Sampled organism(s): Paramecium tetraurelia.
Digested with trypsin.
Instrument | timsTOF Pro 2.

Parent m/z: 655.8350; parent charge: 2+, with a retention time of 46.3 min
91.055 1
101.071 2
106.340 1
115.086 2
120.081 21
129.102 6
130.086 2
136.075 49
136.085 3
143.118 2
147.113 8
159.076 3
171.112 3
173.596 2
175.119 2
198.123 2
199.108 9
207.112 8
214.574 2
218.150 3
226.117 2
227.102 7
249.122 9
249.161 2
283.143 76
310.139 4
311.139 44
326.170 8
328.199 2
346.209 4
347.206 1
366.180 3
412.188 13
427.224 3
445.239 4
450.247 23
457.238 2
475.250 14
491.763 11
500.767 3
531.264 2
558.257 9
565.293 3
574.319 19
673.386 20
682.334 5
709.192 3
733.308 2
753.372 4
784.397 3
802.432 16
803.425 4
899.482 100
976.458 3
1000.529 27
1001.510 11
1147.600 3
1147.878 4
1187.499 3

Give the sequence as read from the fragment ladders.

The precursor ion at m/z 655.8350 carries charge 2+, so its neutral mass is 1309.655 Da.

Start at 19.018 (water plus a proton) and follow the y series from the C-terminus:
y1 147.113: +128.095 = K
y2 218.150: +71.037 = A
y3 346.209: +128.059 = Q
y4 475.250: +129.041 = E
y5 574.319: +99.069 = V
y6 673.386: +99.067 = V
y7 802.432: +129.046 = E
y8 899.482: +97.050 = P
y9 1000.529: +101.047 = T
y10 1147.600: +147.071 = F
What is left from the last y ion to MH+: 163.06 = Y

Reading the b ions from the N-terminus, with a proton (1.007) as the start:
b2 311.139: +310.132 = maybe F + Y; order not shown
b3 412.188: +101.049 = T

The peptide assignment is YFTPEVVEQAK, for which the calculated mass is 1309.655 Da.

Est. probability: 0.99
Fragment annotation: 101.071 Imm-Q, 120.081 Imm-F, 129.102 y1-H2O, 130.086 y1-NH3, 136.075 Imm-Y, 147.113 y1, 171.112 int TP-CO, 199.108 int TP, 218.150 y2, 227.102 int PE, 249.122 int FT, 283.143 a2, 311.139 b2, 326.170 int PEV, 328.199 y3-H2O, 346.209 y3, 412.188 b3, 450.247 y8 2+, 457.238 y4-H2O, 475.250 y4, 491.763 y9-H2O 2+, 500.767 y9 2+, 565.293 y10-H2O 2+, 574.319 y5, 673.386 y6, 802.432 y7, 899.482 y8, 1000.529 y9, 1147.600 y10